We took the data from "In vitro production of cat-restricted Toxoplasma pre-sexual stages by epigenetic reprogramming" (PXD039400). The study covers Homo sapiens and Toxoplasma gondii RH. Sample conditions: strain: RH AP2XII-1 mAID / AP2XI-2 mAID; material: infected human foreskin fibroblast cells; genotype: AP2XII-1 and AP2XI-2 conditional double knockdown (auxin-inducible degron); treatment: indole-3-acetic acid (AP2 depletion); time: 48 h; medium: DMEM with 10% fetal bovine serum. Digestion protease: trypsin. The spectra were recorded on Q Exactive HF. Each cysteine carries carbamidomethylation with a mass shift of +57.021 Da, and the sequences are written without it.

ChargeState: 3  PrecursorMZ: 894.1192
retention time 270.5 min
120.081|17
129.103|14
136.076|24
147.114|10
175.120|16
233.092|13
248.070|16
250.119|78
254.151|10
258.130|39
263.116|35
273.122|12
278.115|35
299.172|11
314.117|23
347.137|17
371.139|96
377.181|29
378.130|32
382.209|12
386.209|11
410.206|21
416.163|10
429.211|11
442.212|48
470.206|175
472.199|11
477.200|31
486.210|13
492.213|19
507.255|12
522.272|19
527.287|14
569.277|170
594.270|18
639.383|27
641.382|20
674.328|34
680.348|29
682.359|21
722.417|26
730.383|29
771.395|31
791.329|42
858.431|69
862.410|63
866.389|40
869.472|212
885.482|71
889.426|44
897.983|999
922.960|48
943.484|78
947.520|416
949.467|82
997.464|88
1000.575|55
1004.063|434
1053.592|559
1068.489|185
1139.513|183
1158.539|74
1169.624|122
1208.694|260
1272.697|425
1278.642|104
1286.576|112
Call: NYVDFDVEQGIQPLLYM(+15.99)HLIEK
ID confidence: good, 90%
Modifications: oxidation on M17
Theoretical neutral mass: 2679.3254 Da
Error: +3.9 ppm
Intensity explained: 14%
Cleavages seen: 7 of 21
Precursor neutral mass: 2679.336 Da
Order not fixed by the main ion series: N1-Y2, F5-Q12, P13-L15, Y16-M17, H18-E21
Fragment ions:
  120.081 imm(F)
  129.103 y(1)-18
  136.076 imm(Y)
  147.114 y(1)
  250.119 a(2)
  278.115 b(2)
  377.181 b(3)
  492.213 b(4)
  639.383 y(5)
  722.417 y(6)-64
  885.482 y(7)-64
  949.467 y(7)
  1272.697 y(10)